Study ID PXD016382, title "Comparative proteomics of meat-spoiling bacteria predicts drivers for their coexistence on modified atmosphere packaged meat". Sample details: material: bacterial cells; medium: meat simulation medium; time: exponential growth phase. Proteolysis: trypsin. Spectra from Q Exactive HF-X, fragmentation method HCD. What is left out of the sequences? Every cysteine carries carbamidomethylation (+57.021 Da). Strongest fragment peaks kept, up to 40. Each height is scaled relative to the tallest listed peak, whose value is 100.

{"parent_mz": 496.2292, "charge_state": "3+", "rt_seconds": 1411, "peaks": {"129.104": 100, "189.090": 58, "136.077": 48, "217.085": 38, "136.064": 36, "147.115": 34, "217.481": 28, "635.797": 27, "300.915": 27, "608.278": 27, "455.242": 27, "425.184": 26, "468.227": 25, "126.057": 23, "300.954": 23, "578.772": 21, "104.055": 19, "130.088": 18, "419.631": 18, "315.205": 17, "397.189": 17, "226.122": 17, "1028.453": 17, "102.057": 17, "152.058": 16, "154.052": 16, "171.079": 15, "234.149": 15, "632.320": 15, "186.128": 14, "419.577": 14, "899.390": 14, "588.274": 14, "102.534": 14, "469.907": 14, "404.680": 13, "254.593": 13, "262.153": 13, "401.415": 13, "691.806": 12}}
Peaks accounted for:
  147.12 y1
  234.15 y2
  608.28 y5
  899.39 y7
  1028.45 y8
  578.77 y9(2+)
  635.80 y10(2+)
  217.09 b2
  588.27 b5
  129.10 y1-H2O
  130.09 y1-NH3
  691.81 y11-NH3(2+)
  189.09 a2
  102.06 imm E
  104.06 imm M
  136.08 imm Y
Possible identities:
1. SENKEYQENMSK | 0.99
Modified residues: none; Bonds covered: 7 of 11; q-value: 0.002